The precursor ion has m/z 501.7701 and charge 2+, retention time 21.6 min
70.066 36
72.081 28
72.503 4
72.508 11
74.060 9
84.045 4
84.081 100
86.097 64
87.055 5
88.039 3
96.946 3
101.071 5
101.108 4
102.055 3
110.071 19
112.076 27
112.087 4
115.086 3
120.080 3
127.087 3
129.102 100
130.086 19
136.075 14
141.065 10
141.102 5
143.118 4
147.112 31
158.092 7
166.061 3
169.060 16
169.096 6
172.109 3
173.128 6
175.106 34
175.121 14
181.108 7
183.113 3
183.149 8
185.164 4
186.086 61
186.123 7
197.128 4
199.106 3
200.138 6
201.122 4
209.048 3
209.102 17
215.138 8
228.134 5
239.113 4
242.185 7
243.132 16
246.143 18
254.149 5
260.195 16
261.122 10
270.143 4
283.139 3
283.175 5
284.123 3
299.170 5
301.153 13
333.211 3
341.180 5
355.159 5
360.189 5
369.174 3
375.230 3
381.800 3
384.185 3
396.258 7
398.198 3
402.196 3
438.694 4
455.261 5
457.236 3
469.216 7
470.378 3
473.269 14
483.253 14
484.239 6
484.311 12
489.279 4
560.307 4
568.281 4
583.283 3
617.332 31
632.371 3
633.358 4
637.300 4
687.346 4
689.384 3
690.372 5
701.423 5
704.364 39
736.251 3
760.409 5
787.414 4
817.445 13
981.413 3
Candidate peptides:
  ANLSGANLSR (prob. 99%)
Theoretical neutral mass: 1001.5254 Da
Precursor mass error: +0.2 ppm
Protein's organism: Nitrospira moscoviensis
Observed mass: 1001.526 Da
Interpreted peaks:
- 86.097: immonium L/I
- 186.086: b2
- 704.364: y7
- 617.332: y6
- 169.060: b2-NH3
- 175.121: y1
- 817.445: y8
- 158.092: a2
- 299.170: b3
- 87.055: immonium N
- 489.279: y4
- 112.087: immonium R-NH3
- 687.346: y7-NH3
- 560.307: y5
- 457.236: y9-H2O^2
- 369.174: b4-NH3
- 375.230: y3

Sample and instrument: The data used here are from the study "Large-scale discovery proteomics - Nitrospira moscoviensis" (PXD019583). Derived from Nitrospira moscoviensis. Sample details: run type: fraction series; strain: M-1; genome: NZ_CP011801.1; material: cells; medium: NOB mineral salts medium with nitrite; setting: membrane bioreactor, steady state; extract: soluble protein fraction, high pH reversed-phase fractionated; fraction: high pH fraction 3. Enzymatic digestion was performed using trypsin. The instrument in this experiment was Q Exactive.